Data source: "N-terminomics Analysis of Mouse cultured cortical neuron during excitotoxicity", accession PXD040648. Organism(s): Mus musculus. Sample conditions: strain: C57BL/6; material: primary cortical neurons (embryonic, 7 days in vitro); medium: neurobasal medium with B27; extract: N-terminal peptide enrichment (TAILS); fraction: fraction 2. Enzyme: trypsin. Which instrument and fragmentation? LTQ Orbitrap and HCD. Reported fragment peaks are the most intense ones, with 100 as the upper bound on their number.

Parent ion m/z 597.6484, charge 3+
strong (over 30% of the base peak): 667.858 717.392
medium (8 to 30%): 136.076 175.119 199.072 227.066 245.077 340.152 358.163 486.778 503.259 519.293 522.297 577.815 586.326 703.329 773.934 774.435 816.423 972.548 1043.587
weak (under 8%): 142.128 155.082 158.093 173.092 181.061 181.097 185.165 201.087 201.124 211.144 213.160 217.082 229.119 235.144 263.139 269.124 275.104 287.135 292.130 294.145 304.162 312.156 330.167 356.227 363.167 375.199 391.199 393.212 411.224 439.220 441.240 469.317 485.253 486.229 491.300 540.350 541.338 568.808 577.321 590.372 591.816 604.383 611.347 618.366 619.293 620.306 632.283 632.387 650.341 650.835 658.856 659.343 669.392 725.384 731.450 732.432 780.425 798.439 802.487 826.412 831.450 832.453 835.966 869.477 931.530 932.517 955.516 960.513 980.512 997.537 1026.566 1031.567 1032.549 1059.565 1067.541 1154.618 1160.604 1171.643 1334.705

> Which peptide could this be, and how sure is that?
#1 EDLVYQAK(+28.03)LAEQAER (prob. 0.90)

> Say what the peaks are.
imm. Y = 136.076 | y1-17 = 158.093 | internal AE-28 = 173.092 | y1 = 175.119 | internal LV-28 = 185.165 | internal AE = 201.087 | internal DL-28 = 201.124 | internal LV = 213.160 | a2 = 217.082 | b2-18 = 227.066 | internal DL = 229.119 | internal VY-28 = 235.144 | b2 = 245.077 | internal VY = 263.139 | y2-17 = 287.135 | internal YQ = 292.130 | y2 = 304.162 | a3 = 330.167 | b3-18 = 340.152 | internal QAK(+28.03) = 356.227 | b3 = 358.163 | internal YQA = 363.167 | y3 = 375.199 | internal VYQ = 391.199 | b4-18 = 439.220 | internal QAK(+28.03)L = 469.317 | y4-17 = 486.229 | y8^2+ = 486.778 | y4 = 503.259 | internal YQAK(+28.03) = 519.293 | y9^2+ = 522.297 | y10-18^2+ = 577.321 | y10-17^2+ = 577.815 | y10^2+ = 586.326 | y11-18^2+ = 658.856 | y11-17^2+ = 659.343 | y11^2+ = 667.858 | y12^2+ = 717.392 | y13^2+ = 773.934 | y13^2+ iso1 = 774.435 | y7 = 816.423 | y14^2+ = 831.450 | y8-17 = 955.516 | y8 = 972.548 | y9-17 = 1026.566 | y9 = 1043.587 | y10-17 = 1154.618 | y10 = 1171.643 | y11 = 1334.705

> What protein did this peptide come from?
14-3-3 protein epsilon (Ywhae, P62259), residues 5 to 19.

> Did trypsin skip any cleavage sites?
Zero.

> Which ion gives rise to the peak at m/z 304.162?
m/z 304.162 is identified as y2, representing the last 2 residues (ER), charge 1+.